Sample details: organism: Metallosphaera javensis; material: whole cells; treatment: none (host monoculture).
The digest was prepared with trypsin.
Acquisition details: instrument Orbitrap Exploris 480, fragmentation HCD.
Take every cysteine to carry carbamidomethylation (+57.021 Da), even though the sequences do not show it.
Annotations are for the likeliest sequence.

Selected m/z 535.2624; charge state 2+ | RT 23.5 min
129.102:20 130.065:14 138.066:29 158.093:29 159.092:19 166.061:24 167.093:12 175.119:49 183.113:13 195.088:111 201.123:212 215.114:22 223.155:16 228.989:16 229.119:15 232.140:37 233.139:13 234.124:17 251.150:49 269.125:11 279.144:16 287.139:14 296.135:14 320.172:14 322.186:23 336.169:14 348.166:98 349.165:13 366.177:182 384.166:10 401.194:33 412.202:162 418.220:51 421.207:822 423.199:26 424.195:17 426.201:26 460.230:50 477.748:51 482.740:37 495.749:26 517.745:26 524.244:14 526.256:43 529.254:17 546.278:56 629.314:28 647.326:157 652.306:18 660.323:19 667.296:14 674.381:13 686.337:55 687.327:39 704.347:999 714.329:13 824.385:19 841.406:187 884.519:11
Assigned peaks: {"y1-NH3": 158.09, "imm. W": 159.09, "internal HG-CO": 167.09, "y1": 175.12, "internal HG": 195.09, "a2": 201.12, "y2-NH3": 215.11, "internal LH-CO": 223.16, "b2": 229.12, "y2": 232.14, "internal LH": 251.15, "internal HGT": 296.14, "b3-H2O": 348.17, "b3": 366.18, "y3-NH3": 401.19, "y7-H2O^2": 412.20, "y3": 418.22, "y7^2": 421.21, "b4": 423.20, "internal HGTQ": 424.20, "y8^2": 477.75, "b5": 524.24, "parent-H2O^2": 526.26, "y4-NH3": 529.25, "y4": 546.28, "y5-H2O": 629.31, "y5": 647.33, "b6": 652.31, "y6-H2O": 686.34, "y6-NH3": 687.33, "y6": 704.35, "y7-NH3": 824.39, "y7": 841.41}
Potential peptides:
#1 DLHGTQWGR	0.99
Mods: none
Elemental formula: C46H68N16O14
Theoretical neutral mass: 1068.5101 Da
Bond coverage: 8 of 8
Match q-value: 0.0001